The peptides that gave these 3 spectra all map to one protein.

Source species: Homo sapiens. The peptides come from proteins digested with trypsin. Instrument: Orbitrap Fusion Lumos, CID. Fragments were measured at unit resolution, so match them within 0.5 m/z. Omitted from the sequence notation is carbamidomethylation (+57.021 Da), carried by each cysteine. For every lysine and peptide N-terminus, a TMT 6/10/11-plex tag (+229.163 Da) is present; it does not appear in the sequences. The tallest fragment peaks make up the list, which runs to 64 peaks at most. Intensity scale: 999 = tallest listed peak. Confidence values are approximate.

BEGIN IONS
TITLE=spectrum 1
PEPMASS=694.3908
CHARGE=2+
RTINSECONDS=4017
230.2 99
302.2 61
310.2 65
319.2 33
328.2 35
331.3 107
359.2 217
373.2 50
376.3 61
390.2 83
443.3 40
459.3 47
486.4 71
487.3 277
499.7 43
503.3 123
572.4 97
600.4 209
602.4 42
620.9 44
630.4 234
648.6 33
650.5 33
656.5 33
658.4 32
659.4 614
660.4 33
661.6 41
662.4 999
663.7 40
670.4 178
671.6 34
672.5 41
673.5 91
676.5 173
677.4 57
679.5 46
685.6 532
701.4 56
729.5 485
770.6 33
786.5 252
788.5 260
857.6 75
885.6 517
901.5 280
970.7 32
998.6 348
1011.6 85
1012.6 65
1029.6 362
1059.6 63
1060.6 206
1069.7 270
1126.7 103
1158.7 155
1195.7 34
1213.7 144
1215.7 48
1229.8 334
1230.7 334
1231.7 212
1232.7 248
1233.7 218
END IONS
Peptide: EQLEGVLAGSR
Confidence: firm, 99%
Peak assignments: 302.2 is y3-17; 319.2 is y3; 331.3 is a1; 359.2 is b1; 373.2 is y4-17; 390.2 is y4; 459.3 is a2; 486.4 is y5-17; 487.3 is b2; 503.3 is y5; 572.4 is a3; 600.4 is b3; 602.4 is y6; 659.4 is y7; 660.4 is y7 iso1; 685.6 is p-18^2; 701.4 is a4; 729.5 is b4; 770.6 is y8-18; 786.5 is b5; 788.5 is y8; 857.6 is a6; 885.6 is b6; 901.5 is y9; 970.7 is a7; 998.6 is b7; 1011.6 is y10-18; 1029.6 is y10; 1069.7 is b8; 1126.7 is b9; 1195.7 is b10-18; 1213.7 is b10

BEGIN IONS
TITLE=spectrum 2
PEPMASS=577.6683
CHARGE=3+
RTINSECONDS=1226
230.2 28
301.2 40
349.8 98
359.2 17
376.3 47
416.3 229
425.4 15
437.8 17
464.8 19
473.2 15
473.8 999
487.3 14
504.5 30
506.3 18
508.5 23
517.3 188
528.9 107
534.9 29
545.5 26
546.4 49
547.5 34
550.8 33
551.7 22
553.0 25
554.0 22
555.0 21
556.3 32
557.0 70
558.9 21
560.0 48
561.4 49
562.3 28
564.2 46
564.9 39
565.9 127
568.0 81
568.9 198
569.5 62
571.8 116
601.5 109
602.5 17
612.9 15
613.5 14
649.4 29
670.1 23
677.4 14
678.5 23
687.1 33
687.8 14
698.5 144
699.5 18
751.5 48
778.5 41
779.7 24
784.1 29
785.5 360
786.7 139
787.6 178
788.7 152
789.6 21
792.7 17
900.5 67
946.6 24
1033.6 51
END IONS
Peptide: EKDDSPPQK
Confidence: firm, 99%
Peak assignments: 301.2 is y3^2; 349.8 is y4^2; 376.3 is y1; 416.3 is b3^2; 473.8 is b4^2; 504.5 is y2; 517.3 is b5^2; 565.9 is b6^2; 571.8 is p-18^3; 601.5 is y3; 602.5 is y3 iso1; 687.1 is y8^2; 698.5 is y4; 699.5 is y4 iso1; 785.5 is y5; 900.5 is y6; 946.6 is b4; 1033.6 is b5

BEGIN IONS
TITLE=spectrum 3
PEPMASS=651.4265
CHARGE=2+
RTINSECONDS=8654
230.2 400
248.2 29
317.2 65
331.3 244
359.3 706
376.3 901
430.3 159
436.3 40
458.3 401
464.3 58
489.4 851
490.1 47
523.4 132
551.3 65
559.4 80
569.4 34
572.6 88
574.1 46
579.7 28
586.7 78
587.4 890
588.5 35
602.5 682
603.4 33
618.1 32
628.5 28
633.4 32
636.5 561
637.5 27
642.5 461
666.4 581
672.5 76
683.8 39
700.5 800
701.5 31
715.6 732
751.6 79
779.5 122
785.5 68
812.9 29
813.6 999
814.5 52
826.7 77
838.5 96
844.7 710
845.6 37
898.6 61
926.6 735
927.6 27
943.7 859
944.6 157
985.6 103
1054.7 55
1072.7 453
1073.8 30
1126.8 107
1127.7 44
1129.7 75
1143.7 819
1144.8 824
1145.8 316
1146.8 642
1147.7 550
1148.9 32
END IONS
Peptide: EVELLLK
Confidence: firm, 99%
Peak assignments: 331.3 is a1; 359.3 is b1; 376.3 is y1; 430.3 is a2; 458.3 is b2; 489.4 is y2; 559.4 is a3; 569.4 is b3-18; 587.4 is b3; 588.5 is b3 iso1; 602.5 is y3; 603.4 is y3 iso1; 642.5 is p-18^2; 672.5 is a4; 700.5 is b4; 701.5 is b4 iso1; 715.6 is y4; 785.5 is a5; 813.6 is b5; 814.5 is b5 iso1; 826.7 is y5-18; 844.7 is y5; 845.6 is y5 iso1; 926.6 is b6; 927.6 is b6 iso1; 943.7 is y6; 944.6 is y6 iso1

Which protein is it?
Capping protein, Arp2/3 and myosin-I linker protein 2 (CARMIL2, Q6F5E8).

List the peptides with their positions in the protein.
EVELLLK (24-30), EQLEGVLAGSR (834-844), EKDDSPPQK (938-946).

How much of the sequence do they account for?
The coverage comes to 27 of 1435 residues, or 2%.